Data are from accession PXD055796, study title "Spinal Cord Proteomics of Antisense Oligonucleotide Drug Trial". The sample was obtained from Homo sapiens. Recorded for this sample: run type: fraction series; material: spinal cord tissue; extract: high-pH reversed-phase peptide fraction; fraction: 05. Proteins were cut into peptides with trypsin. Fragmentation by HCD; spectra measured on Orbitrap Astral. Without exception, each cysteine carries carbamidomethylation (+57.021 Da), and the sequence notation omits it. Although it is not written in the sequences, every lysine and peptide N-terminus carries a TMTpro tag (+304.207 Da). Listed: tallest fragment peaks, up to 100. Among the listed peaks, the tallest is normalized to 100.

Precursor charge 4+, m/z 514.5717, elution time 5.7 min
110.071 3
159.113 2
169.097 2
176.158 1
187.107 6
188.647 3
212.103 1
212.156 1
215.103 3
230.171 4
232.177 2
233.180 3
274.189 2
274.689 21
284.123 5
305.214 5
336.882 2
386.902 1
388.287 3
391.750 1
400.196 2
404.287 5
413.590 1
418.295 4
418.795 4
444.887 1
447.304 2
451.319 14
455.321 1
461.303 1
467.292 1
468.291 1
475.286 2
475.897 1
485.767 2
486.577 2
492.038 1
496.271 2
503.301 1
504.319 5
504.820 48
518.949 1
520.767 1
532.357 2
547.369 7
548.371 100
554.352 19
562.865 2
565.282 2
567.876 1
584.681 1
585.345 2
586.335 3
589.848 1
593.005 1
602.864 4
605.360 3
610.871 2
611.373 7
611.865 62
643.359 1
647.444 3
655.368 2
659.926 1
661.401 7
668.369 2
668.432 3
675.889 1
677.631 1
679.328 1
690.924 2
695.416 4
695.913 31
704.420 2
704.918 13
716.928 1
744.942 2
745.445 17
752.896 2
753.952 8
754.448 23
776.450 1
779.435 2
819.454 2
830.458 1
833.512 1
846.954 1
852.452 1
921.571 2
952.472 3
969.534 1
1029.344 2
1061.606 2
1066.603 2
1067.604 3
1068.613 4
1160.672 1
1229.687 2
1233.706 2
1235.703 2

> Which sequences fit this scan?
VKGDVDVSVPK
Certainty: very high

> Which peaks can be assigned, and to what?
451.319 -> y1 | 548.371 -> y2 | 274.689 -> y2^2+ | 647.444 -> y3 | 418.795 -> b2^2+ | 447.304 -> b3^2+ | 504.820 -> b4^2+ | 554.352 -> b5^2+ | 611.865 -> b6^2+ | 661.401 -> b7^2+ | 704.918 -> b8^2+ | 754.448 -> b9^2+ | 602.864 -> b6-H2O^2+ | 695.913 -> b8-H2O^2+ | 745.445 -> b9-H2O^2+ | 159.113 -> internal VS-CO | 169.097 -> internal VS-H2O | 187.107 -> internal VS | 215.103 -> internal DV | 605.360 -> internal KGD | 704.420 -> internal KGDV | 305.214 -> intact tag

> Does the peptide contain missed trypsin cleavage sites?
1, C-terminal to K2.

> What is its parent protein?
Neuroblast differentiation-associated protein AHNAK (AHNAK, Q09666), residues 1209 to 1219.